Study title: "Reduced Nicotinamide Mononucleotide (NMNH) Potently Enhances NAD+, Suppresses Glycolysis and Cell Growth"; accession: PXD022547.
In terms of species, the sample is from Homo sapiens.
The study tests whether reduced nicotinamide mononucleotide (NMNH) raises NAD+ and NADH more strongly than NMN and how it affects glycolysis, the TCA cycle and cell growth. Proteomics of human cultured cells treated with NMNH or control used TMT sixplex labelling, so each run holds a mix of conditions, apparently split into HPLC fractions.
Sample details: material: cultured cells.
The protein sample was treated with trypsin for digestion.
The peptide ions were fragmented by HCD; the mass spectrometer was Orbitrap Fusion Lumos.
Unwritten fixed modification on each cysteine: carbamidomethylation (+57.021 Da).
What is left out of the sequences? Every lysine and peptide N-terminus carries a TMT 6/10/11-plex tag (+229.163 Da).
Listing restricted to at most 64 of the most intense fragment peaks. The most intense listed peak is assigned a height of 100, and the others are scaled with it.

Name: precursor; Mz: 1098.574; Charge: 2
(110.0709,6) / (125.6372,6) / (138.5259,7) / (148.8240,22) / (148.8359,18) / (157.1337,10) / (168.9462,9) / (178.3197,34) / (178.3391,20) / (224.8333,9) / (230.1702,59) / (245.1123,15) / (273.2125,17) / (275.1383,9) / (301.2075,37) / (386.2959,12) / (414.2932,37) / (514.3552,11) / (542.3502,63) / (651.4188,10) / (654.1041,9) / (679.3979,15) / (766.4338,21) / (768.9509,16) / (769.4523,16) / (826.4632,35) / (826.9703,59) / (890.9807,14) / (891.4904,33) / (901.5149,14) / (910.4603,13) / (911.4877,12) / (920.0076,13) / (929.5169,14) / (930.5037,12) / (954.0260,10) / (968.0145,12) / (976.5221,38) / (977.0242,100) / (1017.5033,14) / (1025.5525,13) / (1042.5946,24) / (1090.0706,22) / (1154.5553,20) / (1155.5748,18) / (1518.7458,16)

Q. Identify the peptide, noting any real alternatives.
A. ALQHSYLHKDEGNPE (99%)

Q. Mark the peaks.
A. b3 at 542.3502, b10^2 13C at 826.9703, tag ion at 230.1702, b13^2 at 976.5221, b2 at 414.2932, b1 at 301.2075, b10^2 at 826.4632, b7 at 1042.5946, parent-17^2 at 1090.0706, b5 at 766.4338, y8 at 1154.5553, a1 at 273.2125, b9^2 13C at 769.4523, b9^2 at 768.9509, y2 at 245.1123, b4 at 679.3979, b6 at 929.5169, b11^2 at 890.9807, y7 at 1017.5033, b7-17 at 1025.5525, b6-18 at 911.4877, a2 at 386.2959, b13-17^2 at 968.0145, a3 at 514.3552, Imm-H at 110.0709

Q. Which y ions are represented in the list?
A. y2, y7 and y8.

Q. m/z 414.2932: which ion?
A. That peak, m/z 414.2932, is b2: the first 2 residues (AL), charge 1+.

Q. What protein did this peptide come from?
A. Cyclin-dependent kinase 4 (CDK4, P11802), residues 289 to 303.